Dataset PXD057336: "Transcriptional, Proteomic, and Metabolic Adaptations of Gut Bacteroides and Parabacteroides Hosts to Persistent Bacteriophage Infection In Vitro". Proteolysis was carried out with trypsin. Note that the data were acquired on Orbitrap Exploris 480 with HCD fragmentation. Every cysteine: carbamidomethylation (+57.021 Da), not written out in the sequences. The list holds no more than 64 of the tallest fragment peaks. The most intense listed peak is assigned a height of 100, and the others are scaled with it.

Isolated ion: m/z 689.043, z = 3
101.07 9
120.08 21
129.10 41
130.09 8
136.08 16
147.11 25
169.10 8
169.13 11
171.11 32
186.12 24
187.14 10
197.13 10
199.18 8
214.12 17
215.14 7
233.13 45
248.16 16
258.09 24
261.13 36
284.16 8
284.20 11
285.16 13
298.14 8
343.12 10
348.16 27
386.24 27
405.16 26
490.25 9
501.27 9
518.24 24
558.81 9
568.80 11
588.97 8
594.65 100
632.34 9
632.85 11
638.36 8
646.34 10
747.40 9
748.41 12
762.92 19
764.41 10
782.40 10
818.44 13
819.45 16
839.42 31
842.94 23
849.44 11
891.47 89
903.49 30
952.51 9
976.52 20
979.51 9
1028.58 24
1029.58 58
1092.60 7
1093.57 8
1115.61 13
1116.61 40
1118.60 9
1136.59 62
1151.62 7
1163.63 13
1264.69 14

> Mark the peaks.
147.11 y1 +K; 248.16 y2 +T; 782.40 y8; 839.42 y9 +G; 952.51 y10 +L; 1136.59 y12 +PS; 568.80 y12(2+); 1264.69 y13 +K; 632.85 y13(2+); 762.92 y15(2+) +FI; 842.94 y16(2+) +C; 891.47 y17(2+) +P; 594.65 y17(3+); 632.34 y18(3+) +L; 976.52 y19(2+) +G; 171.11 b2 +IG; 284.20 b3 +L; 129.10 y1-18; 130.09 y1-17; 386.24 y4-18; 405.16 internal PCF; 518.24 internal LPCF; 646.34 internal PCFIK; 120.08 F immonium

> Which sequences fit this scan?
  IGLPCFIKPSLGGSSFGVTK 99%
Probable co-eluting peptide: M[Oxidation]ISPLAFVDPAAK, 2+, precursor 688.37. Ions: 261.13 b2; 348.16 b3; 501.27 y5; 747.40 y7; 818.44 y8; 1028.58 y10; 1115.61 y11